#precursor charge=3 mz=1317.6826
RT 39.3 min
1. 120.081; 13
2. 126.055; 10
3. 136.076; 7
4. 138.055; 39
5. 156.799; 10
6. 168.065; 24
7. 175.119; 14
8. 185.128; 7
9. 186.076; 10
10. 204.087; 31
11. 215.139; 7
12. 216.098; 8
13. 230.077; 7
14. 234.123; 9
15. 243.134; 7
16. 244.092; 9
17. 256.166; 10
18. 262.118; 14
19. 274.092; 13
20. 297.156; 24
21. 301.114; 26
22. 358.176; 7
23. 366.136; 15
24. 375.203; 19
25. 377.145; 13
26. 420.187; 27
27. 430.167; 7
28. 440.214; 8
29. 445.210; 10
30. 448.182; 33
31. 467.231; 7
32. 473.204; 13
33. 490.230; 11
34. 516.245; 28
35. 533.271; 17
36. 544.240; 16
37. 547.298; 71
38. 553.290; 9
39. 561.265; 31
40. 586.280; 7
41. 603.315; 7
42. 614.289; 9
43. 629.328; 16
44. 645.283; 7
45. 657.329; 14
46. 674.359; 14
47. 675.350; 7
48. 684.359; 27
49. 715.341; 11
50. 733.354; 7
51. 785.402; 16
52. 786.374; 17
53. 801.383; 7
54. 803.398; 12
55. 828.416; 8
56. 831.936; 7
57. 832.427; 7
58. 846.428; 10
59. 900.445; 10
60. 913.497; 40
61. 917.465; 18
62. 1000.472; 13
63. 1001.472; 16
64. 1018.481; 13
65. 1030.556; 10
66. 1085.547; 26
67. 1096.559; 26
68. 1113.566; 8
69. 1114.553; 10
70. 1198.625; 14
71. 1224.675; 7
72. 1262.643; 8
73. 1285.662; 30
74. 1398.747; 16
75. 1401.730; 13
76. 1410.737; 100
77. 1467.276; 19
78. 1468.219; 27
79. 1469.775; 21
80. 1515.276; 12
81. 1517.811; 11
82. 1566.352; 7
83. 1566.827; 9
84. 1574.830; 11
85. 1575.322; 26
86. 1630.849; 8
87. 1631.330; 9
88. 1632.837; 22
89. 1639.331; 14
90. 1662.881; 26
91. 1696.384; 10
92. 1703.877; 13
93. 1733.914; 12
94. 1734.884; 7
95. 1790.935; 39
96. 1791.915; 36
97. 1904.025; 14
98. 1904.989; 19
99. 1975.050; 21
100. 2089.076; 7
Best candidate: ADNFLLENTLPAQSTFTLAISAYALSLGDKTHPQFR
Probability: 99%
Close rivals: none close
Modified residues: none; Theoretical neutral mass: 3950.0214 Da; Cleavages seen: 24 of 35; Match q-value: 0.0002; Observed mass: 3950.026 Da; Residues the ladder does not order: A1-N3, P11-Q13, S14-L18, G28-D29, P33-F35
Ions assigned: 120.081 (immonium F), 136.076 (immonium Y), 175.119 (y1), 185.128 (internal LA), 215.139 (internal TL), 216.098 (internal NT), 230.077 (internal DN), 234.123 (internal NF-CO), 243.134 (internal LE), 244.092 (internal EN), 262.118 (internal NF), 297.156 (internal PAQ), 301.114 (b3), 375.203 (internal NFL), 377.145 (internal DNF), 420.187 (a4), 430.167 (b4-H2O), 448.182 (b4), 490.230 (internal DNFL), 533.271 (a5), 544.240 (b5-NH3), 547.298 (y4), 561.265 (b5), 657.329 (b6-NH3), 674.359 (b6), 684.359 (y5), 785.402 (y6), 786.374 (b7-NH3), 803.398 (b7), 913.497 (y7), 1000.472 (b9-H2O), 1001.472 (b9-NH3), 1018.481 (b9), 1085.547 (y9), 1113.566 (b10-H2O), 1114.553 (b10-NH3), 1198.625 (y10), 1262.643 (y23^2), 1285.662 (y11), 1398.747 (y12), 1401.730 (y26-H2O^2), 1410.737 (y26^2), 1467.276 (y27^2), 1469.775 (y13), 1517.811 (y28^2), 1574.830 (y29^2), 1575.322 (b30-NH3^2), 1630.849 (y30-NH3^2), 1632.837 (y14), 1639.331 (y30^2), 1703.877 (y15), 1790.935 (y16), 1904.025 (y17), 1975.050 (y18)

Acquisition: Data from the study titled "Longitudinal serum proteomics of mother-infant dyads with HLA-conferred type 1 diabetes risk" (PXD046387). Derived from Homo sapiens. The digestion used trypsin. Data were collected with HCD fragmentation on Q Exactive HF.